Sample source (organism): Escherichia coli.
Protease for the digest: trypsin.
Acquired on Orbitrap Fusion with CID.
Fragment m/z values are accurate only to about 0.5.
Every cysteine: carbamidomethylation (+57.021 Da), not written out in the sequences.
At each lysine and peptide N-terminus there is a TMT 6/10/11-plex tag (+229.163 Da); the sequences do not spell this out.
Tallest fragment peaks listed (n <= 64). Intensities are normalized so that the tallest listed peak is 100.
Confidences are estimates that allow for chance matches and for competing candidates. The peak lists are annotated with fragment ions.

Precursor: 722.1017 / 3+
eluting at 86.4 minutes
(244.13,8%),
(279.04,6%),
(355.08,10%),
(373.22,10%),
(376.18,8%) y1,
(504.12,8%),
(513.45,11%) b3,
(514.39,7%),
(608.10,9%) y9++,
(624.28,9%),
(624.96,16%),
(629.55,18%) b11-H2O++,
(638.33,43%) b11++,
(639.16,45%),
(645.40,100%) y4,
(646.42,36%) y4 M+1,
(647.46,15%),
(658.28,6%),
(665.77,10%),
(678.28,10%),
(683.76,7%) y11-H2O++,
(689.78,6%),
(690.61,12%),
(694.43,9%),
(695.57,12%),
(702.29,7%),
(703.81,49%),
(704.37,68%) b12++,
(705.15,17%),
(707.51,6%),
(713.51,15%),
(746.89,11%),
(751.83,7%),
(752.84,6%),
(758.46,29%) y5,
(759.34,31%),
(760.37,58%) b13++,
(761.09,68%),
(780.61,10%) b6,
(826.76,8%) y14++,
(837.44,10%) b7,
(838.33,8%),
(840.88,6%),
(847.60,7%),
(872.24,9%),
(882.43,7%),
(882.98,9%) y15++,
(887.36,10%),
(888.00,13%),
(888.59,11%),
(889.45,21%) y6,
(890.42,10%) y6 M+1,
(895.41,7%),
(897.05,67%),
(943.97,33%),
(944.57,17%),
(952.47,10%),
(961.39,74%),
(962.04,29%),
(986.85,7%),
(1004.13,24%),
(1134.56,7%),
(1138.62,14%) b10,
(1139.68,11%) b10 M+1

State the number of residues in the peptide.
17 residues.

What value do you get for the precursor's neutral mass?
Mass (neutral) 2163.283 Da, computed as (m/z − 1.00728) × 3.

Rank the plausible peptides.
AVIPVAGLGMHMLPATK [high]

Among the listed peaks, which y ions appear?
y1, y4, y5, y6, y9, y14 and y15.

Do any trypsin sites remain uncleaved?
It has none.

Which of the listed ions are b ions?
b3, b6, b7, b10, b11, b12 and b13.

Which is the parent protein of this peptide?
UTP--glucose-1-phosphate uridylyltransferase (galF, P0AAB7), residues 6 to 22.